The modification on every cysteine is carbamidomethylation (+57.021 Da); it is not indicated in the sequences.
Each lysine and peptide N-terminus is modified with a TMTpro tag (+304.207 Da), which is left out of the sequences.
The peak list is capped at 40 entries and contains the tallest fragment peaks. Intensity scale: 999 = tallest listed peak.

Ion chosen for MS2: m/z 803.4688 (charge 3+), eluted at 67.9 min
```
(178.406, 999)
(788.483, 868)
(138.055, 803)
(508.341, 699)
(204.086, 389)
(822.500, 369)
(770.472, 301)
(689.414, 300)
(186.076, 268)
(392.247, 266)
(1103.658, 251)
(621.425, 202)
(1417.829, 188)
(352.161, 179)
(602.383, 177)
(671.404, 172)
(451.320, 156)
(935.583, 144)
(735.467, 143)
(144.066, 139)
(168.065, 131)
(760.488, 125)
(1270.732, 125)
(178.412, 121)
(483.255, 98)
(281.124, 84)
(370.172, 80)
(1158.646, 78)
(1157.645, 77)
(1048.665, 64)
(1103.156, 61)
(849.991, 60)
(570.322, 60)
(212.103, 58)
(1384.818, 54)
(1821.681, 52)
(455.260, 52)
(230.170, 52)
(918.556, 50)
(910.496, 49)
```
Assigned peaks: 138.055 is HexNAc fragment oxonium, 144.066 is HexNAc fragment oxonium, 168.065 is HexNAc-2H2O oxonium, 186.076 is HexNAc-H2O oxonium, 204.086 is HexNAc oxonium, 212.103 is internal PGG, 370.172 is internal PGGSA, 392.247 is b1, 451.320 is y1, 483.255 is internal PGGSAL, 508.341 is y2, 602.383 is b3, 621.425 is y3, 671.404 is b4-H2O, 689.414 is b4, 735.467 is y4, 760.488 is a5, 770.472 is b5-H2O, 788.483 is b5, 822.500 is y5, 918.556 is y6-NH3, 935.583 is y6, 1048.665 is y7, 1103.156 is Y0^2, 1157.645 is b10, 1158.646 is b10+i, 1270.732 is b11, 1417.829 is y12
Rank 1: SPISVPGGSALISNLGK + O-linked sugar of composition HexNAc1 (+203.079 Da) (site open)
Confidence: 0.90
Not ruled out: -

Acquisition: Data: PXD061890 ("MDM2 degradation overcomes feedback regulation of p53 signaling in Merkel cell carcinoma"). The sample was taken from Homo sapiens. The peptides result from digestion with trypsin. Peptides were fragmented with HCD and the spectra were recorded on Orbitrap Fusion Lumos.